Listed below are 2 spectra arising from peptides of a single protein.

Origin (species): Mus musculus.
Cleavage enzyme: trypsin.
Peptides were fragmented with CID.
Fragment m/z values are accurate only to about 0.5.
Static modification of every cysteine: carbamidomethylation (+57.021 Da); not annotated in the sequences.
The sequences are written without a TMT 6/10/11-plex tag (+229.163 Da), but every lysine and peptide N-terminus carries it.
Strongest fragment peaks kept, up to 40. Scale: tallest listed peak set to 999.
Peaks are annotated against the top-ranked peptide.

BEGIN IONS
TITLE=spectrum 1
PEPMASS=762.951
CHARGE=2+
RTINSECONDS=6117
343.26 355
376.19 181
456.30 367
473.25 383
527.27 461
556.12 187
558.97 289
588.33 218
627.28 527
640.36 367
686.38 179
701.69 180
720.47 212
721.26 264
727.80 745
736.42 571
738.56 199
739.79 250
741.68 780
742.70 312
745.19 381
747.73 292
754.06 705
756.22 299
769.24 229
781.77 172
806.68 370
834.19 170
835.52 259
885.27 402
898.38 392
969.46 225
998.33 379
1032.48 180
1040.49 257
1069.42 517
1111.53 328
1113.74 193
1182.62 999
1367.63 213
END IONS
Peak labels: y6 556.12, y7 +A 627.28, y8 +E 756.22, y9 +E 885.27, y10 +L 998.33, y11 +A 1069.42, b2 +LL 456.30, b3 +A 527.27, b4 +L 640.36, b5 +E 769.24, b6 +E 898.38, b7 +A 969.46, b8 +A 1040.49, b9 +A 1111.53, b1 or y3 343.26, y12 or b10 1182.62, precursor-H2O++ 754.06
Top hit: LLALEEAAAAPAR
Confidence: confident
Alternative assignments: none found

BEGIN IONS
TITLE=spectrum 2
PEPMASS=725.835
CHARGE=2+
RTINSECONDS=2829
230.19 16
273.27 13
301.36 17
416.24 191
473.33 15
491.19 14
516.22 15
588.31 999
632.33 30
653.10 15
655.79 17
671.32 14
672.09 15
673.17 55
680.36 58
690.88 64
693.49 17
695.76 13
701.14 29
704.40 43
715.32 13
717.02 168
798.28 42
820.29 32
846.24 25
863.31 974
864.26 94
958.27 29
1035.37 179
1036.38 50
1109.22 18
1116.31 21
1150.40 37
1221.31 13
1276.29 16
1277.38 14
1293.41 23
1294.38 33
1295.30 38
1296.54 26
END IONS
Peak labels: y7 863.31, y9 +GD 1035.37, y10 +D 1150.40, b2 +AD 416.24, b4 +GD 588.31, b6 +PL 798.28, b7 +C 958.27, b9 +SA 1116.31, y7-NH3 846.24, precursor-H2O++ 717.02, y7 iso1 864.26, y9 iso1 1036.38
Top hit: ADGDPLCSACR
Confidence: confident
Alternative assignments: none found

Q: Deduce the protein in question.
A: E3 ubiquitin-protein ligase RNF187 (Rnf187, Q8BFX1).

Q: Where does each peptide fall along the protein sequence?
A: LLALEEAAAAPAR (72-84), ADGDPLCSACR (99-109).

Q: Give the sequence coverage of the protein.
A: In residues: 24 of 236, or 10%.